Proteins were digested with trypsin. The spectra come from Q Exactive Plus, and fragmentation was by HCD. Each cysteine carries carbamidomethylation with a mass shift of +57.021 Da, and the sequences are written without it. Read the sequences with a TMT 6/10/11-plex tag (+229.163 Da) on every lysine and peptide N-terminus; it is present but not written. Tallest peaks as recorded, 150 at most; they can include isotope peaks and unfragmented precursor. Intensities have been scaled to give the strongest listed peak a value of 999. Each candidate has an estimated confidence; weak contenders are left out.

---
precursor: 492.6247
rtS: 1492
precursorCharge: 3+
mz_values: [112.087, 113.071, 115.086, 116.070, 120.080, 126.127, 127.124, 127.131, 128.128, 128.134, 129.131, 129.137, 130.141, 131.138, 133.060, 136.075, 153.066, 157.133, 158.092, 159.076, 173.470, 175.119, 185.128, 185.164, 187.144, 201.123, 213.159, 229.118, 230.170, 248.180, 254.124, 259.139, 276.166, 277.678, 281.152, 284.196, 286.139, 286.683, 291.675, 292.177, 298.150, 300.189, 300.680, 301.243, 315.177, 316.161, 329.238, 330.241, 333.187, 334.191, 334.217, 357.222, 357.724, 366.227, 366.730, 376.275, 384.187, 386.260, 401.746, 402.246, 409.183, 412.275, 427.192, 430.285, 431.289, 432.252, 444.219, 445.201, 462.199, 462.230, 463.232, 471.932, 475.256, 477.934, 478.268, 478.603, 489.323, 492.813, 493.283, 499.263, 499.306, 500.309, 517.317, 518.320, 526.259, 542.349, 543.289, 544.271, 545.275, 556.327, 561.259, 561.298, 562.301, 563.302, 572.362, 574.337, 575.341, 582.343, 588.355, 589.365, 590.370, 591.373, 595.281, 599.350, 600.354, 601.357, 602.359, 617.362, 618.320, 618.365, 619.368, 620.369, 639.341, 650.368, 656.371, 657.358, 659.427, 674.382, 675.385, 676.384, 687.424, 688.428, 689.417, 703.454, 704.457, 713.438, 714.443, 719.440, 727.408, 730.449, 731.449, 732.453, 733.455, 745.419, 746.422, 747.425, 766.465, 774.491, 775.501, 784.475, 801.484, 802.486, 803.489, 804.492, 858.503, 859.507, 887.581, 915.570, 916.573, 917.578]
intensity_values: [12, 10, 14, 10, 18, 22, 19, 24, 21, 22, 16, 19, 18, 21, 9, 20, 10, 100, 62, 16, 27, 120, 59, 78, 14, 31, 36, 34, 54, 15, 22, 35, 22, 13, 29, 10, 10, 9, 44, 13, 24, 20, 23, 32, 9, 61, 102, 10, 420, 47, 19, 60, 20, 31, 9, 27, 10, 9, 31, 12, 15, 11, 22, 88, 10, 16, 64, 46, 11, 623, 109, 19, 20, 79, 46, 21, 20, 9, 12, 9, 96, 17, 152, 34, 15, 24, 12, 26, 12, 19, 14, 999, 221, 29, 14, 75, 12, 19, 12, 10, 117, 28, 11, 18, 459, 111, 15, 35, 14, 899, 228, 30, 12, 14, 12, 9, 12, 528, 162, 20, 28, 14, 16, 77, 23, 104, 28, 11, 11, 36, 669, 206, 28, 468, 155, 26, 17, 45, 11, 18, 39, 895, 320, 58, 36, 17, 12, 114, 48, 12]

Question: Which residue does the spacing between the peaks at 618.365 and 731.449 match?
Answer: The peaks are 113.084 apart, matching leucine or isoleucine (L/I) with residue mass 113.084.

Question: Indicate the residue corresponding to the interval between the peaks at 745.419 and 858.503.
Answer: A residue mass of 113.084, that of leucine or isoleucine (L/I), matches the observed gap of 113.084.

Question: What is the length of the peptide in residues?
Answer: The peptide has 12 residues.

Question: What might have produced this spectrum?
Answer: VTSTLAIVEGTR, probability 99%

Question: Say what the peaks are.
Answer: y1 +R at 175.119, y2 +T at 276.166, y3 +G at 333.187, y4 +E at 462.230, y5 +V at 561.298, y5^2+ at 281.152, y6 +I at 674.382, y7 +A at 745.419, y8 +L at 858.503, b1 +V at 329.238, b2 +T at 430.285, b3 +S at 517.317, b4 +T at 618.365, b5 +L at 731.449, b6 +A at 802.486, b7 +I at 915.570, y1-NH3 at 158.092, y2-NH3 at 259.139, y3-H2O at 315.177, y3-NH3 at 316.161, y4-H2O at 444.219, y4-NH3 at 445.201, y5-H2O at 543.289, y5-NH3 at 544.271, y6-H2O at 656.371, y6-NH3 at 657.358, y7-H2O at 727.408, b2-H2O at 412.275, b3-H2O at 499.306, b4-H2O at 600.354, b5-H2O at 713.438, b6-H2O at 784.475, a1 at 301.243, a3 at 489.323, a4 at 590.370, a5 at 703.454, a6 at 774.491, internal LA-CO at 157.133, internal GT at 159.076, internal LA at 185.128, internal IV-CO at 185.164, internal VE-CO at 201.123, internal IV at 213.159, internal VE at 229.118, internal AIV at 284.196, internal VEG at 286.139, imm. R-NH3 at 112.087, cleaved tag at 230.170, reporter ion at 126.127, reporter ion at 127.124, reporter ion at 127.131, reporter ion at 128.128, reporter ion at 128.134, reporter ion at 129.131, reporter ion at 129.137, reporter ion at 130.141, reporter ion at 131.138, b1 isotope at 330.241, y3 isotope at 334.191, b2 isotope at 431.289, y4 isotope at 463.232, b3-H2O isotope at 500.309, b3 isotope at 518.320, y5-NH3 isotope at 545.275, y5 isotope at 562.301, y5 2nd isotope at 563.302, a4 isotope at 591.373, b4-H2O isotope at 601.357, b4-H2O 2nd isotope at 602.359, b4 isotope at 619.368, b4 2nd isotope at 620.369, y6 isotope at 675.385, y6 2nd isotope at 676.384, a5 isotope at 704.457, b5-H2O isotope at 714.443, b5 isotope at 732.453, b5 2nd isotope at 733.455, y7 isotope at 746.422, y7 2nd isotope at 747.425, a6 isotope at 775.501, b6 isotope at 803.489, b6 2nd isotope at 804.492, y8 isotope at 859.507, b7 isotope at 916.573, b7 2nd isotope at 917.578

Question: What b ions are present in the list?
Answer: b1, b2, b3, b4, b5, b6 and b7.

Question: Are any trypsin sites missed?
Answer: No missed cleavages.

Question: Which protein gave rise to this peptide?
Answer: Putative FMN binding protein (CTHT_0022230, G0S418, Chaetomium thermophilum), residues 240 to 251.

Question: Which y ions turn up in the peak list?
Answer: y1, y2, y3, y4, y5, y6, y7 and y8.